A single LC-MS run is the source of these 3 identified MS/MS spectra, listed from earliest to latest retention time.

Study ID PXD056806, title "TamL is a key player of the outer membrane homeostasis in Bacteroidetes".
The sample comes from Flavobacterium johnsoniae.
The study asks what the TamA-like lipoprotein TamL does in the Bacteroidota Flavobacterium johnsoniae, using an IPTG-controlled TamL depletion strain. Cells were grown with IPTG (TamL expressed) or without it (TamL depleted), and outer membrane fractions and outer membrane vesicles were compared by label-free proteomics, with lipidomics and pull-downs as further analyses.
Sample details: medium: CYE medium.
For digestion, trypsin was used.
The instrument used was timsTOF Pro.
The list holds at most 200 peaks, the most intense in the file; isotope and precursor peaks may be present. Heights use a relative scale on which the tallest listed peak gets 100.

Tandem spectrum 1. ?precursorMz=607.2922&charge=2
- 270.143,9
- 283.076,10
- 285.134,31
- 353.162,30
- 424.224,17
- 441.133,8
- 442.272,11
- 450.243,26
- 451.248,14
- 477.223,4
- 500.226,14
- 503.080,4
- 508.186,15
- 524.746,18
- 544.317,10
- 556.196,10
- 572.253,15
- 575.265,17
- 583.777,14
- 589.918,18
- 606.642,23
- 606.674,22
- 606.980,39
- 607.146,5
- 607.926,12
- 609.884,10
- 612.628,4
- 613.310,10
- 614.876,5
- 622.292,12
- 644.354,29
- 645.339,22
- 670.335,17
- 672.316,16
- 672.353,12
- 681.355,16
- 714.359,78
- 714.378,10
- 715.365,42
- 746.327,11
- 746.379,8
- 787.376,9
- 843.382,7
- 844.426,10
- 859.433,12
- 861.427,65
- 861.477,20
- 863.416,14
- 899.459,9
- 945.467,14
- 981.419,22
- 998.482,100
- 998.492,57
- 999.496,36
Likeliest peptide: SQHFTYFQR
Est. probability: 99%
Matched peaks: 450.243 (y3), 451.248 (y3 iso1), 500.226 (b4), 613.310 (y4), 714.359 (y5), 715.365 (y5 iso1), 746.327 (b6-H2O), 861.427 (y6), 998.482 (y7)

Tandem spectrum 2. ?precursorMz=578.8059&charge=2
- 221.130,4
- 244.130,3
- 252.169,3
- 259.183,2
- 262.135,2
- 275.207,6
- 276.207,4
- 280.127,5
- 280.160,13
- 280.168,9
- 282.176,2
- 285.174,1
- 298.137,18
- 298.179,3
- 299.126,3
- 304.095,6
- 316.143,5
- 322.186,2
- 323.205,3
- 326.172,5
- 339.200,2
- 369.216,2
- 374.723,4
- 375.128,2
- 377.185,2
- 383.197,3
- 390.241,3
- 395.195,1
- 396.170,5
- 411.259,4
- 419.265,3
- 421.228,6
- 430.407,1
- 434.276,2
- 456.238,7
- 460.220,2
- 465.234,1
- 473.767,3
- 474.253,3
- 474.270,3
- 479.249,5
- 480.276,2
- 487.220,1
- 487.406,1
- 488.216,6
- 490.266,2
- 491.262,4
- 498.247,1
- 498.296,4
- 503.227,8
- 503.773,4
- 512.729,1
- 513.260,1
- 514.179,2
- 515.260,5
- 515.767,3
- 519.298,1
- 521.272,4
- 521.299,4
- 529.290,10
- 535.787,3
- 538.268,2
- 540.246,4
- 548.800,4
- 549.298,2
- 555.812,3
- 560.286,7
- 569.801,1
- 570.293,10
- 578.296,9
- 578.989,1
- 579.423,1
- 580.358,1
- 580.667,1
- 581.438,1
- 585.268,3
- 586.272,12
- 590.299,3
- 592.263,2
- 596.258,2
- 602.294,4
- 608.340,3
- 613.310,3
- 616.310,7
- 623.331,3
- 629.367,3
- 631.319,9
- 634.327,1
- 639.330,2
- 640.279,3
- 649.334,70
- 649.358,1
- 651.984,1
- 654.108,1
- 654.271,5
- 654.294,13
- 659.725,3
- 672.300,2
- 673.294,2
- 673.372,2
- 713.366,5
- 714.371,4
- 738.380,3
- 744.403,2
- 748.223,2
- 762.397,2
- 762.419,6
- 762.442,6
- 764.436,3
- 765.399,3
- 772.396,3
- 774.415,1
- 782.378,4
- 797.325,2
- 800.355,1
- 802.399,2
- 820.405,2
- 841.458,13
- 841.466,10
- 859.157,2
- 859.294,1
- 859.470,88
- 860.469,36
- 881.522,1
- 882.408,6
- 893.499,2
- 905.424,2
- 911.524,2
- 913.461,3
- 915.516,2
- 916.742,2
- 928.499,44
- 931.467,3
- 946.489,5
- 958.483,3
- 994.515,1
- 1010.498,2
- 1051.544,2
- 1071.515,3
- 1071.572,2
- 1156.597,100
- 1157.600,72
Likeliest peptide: DLS[Dehydrated]PLAGMDKK
Est. probability: 85%
Other possibilities: D[Dehydrated]LSPLAGMDKK (5%)
Matched peaks under the best match: 244.130 (internal-DK), 275.207 (y2), 280.127 (b3-H2O), 280.168 (internal-LS[Dehydrated]P), 298.137 (b3), 304.095 (internal-GMD), 339.200 (internal-PLAG), 377.185 (b4-H2O), 390.241 (y3), 395.195 (b4), 421.228 (y8-H2O^2), 456.238 (y9-NH3^2), 490.266 (b5-H2O), 521.272 (y4), 521.299 (y10^2), 560.286 (y5-H2O), 569.801 (p-H2O^2), 570.293 (p-NH3^2), 585.268 (internal-PLAGMD), 631.319 (y6-H2O), 649.334 (y6), 744.403 (y7-H2O), 762.419 (y7), 841.458 (y8-H2O), 859.470 (y8), 860.469 (y8 iso1), 882.408 (b9), 928.499 (y9), 1010.498 (b10), 1156.597 (p), 1157.600 (p iso1)

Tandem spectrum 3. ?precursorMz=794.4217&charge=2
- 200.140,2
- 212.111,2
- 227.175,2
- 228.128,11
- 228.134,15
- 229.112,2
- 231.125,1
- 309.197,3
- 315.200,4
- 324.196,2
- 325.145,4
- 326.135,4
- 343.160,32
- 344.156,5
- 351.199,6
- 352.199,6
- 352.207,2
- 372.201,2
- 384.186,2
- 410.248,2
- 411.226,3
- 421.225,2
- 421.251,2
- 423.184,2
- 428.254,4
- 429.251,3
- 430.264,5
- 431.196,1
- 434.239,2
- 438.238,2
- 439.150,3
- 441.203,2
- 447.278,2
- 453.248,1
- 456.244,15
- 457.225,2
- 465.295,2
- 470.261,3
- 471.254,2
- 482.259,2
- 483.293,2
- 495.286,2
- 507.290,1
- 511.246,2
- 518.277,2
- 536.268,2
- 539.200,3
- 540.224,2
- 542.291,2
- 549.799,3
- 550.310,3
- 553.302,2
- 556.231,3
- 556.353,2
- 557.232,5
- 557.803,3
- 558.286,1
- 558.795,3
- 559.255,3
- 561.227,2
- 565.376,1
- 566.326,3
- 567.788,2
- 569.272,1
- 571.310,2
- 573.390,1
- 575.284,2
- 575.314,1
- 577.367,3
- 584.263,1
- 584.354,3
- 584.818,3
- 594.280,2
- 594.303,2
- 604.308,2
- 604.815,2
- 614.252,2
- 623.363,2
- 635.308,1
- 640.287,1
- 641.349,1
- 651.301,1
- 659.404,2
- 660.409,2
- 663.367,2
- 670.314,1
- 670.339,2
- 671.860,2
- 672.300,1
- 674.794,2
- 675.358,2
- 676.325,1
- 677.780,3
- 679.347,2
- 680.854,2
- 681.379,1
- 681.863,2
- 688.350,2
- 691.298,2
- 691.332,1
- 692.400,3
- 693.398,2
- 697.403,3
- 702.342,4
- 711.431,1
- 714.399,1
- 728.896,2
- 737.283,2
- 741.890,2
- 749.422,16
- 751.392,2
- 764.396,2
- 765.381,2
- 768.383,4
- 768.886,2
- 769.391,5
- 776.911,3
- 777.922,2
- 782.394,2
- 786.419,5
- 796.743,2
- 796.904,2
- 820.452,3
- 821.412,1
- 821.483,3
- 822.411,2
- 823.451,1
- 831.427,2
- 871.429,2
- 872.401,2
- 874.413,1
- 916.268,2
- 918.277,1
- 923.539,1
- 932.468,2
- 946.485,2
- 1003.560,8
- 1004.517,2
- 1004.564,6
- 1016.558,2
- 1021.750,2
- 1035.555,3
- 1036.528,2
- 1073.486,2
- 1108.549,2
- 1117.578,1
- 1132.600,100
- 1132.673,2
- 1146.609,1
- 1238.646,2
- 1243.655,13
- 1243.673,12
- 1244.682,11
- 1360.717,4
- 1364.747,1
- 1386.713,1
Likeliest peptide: NLDLPNTAGDILFGK
Est. probability: 99%
Matched peaks: 200.140 (a2), 227.175 (internal-IL), 228.134 (b2), 325.145 (b3-H2O), 326.135 (b3-NH3), 343.160 (b3), 344.156 (internal-NTAG), 351.199 (y3), 384.186 (internal-PNTA), 438.238 (b4-H2O), 456.244 (b4), 518.277 (y10^2), 536.268 (b5-NH3), 553.302 (b5), 556.231 (internal-PNTAGD), 557.803 (y11-H2O^2), 558.286 (y11-NH3^2), 577.367 (y5), 671.860 (y13-H2O^2), 675.358 (y6-NH3), 680.854 (y13^2), 692.400 (y6), 693.398 (y6 iso1), 728.896 (y14-NH3^2), 749.422 (y7), 768.383 (b7), 820.452 (y8), 821.412 (b8-H2O), 822.411 (b8-NH3), 1035.555 (y10), 1132.600 (y11), 1360.717 (y13)